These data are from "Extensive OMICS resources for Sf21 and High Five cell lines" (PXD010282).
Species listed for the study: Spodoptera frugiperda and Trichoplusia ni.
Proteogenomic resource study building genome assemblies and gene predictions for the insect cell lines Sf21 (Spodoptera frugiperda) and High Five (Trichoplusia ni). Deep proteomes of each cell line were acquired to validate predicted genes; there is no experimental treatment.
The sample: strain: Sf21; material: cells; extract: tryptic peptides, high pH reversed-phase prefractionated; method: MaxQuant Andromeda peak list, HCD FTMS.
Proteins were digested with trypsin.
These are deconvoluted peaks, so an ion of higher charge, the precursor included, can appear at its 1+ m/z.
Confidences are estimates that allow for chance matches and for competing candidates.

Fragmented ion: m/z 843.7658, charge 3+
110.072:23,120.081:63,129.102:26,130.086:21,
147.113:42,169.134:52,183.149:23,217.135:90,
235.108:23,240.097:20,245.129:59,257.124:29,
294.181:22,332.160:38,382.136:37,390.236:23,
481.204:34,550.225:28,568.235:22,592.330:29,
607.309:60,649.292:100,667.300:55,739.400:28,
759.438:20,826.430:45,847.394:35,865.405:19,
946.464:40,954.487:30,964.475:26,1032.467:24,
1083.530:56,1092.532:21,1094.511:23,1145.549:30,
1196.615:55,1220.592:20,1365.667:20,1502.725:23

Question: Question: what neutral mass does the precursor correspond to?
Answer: Take the m/z, subtract 1.00728, multiply what remains by 3, and you get 2528.276 Da.

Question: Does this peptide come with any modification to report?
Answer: No, nothing to report.

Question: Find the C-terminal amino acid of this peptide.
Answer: K, lysine.

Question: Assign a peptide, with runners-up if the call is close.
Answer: DEHVSVPTVQQLLEQSFTTSGVK, very high

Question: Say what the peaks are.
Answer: 110.072 Imm-H, 120.081 Imm-F, 129.102 y1-H2O, 130.086 y1-NH3, 147.113 y1, 235.108 SF internal, 257.124 QQ internal, 382.136 b3, 390.236 y4, 481.204 b4, 550.225 b5-H2O, 568.235 b5, 592.330 y6, 649.292 b6-H2O, 667.300 b6, 739.400 y7, 826.430 y8, 847.394 b8-H2O, 865.405 b8, 946.464 b9-H2O, 954.487 y9, 964.475 b9, 1083.530 y10, 1092.532 b10, 1196.615 y11, 1220.592 b11

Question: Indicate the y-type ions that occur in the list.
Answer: y1, y4, y6, y7, y8, y9, y10 and y11.

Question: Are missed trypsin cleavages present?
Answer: None present.